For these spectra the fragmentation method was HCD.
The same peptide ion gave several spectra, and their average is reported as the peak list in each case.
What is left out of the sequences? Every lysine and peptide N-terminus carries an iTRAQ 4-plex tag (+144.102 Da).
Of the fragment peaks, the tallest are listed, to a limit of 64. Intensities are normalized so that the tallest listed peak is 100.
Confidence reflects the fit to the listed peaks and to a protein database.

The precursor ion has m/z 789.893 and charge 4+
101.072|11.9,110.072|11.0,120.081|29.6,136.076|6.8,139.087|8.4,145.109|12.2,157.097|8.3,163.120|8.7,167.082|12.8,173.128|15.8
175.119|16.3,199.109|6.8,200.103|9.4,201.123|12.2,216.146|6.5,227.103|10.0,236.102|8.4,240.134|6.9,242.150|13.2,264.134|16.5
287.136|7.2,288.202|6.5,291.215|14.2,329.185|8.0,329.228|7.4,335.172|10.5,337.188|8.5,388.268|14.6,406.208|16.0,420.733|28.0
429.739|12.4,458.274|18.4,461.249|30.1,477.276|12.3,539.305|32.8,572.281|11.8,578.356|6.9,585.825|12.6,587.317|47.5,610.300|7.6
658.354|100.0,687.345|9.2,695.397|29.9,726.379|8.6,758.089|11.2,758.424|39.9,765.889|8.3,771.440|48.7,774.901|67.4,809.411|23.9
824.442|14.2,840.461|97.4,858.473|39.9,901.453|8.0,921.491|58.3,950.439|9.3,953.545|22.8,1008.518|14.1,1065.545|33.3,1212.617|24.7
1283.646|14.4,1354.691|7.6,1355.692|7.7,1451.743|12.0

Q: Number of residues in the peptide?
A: 30 amino acid residues.

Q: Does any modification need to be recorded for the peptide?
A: Yes, phosphorylation on S14.

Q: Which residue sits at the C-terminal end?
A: Arginine (R).

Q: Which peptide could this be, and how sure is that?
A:
* ALEEALSIQASPSS[Phospho]PPAAFGSPEGVGGHLR, high, 90%
* ALEEALSIQASPS[Phospho]SPPAAFGSPEGVGGHLR, very low, 5%
These differ only in where the modification sits.

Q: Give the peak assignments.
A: 175.119 (y1), 288.202 (y2), 539.305 (y5), 695.397 (y7), 824.442 (y8), 921.491 (y9), 461.249 (y9++), 1008.518 (y10), 1065.545 (y11), 1212.617 (y12), 1283.646 (y13), 1451.743 (y15), 726.379 (y15++), 774.901 (y16++), 950.439 (y19++), 216.146 (b1), 329.228 (b2), 458.274 (b3), 587.317 (b4), 658.354 (b5), 771.440 (b6), 858.473 (b7), 765.889 (y16-H2O++), 809.411 (y17-H3PO4++), 901.453 (y19-H3PO4++), 840.461 (b7-H2O), 953.545 (b8-H2O), 157.097 (int GV), 173.128 (int LS-CO), 199.109 (int PE-CO), 200.103 (int QA), 201.123 (int LS), 227.103 (int PE), 240.134 (int PAA), 242.150 (int IQ), 287.136 (int QAS), 329.185 (int SIQ), 337.188 (int PPAA), 101.072 (imm(Q)), 110.072 (imm(H)), 120.081 (imm(F)), 145.109 (cleaved tag)

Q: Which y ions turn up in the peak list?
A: y1, y2, y5, y7, y8, y9, y10, y11, y12, y13, y15, y16 and y19.

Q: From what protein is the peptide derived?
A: TNFAIP3-interacting protein 1 (Tnip1, Q9WUU8), residues 435 to 464.

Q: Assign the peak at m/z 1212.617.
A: The peak at m/z 1212.617 is assigned to y12, which represents the last 12 residues (FGSPEGVGGHLR), charge 1+.

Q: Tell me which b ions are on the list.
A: b1, b2, b3, b4, b5, b6 and b7.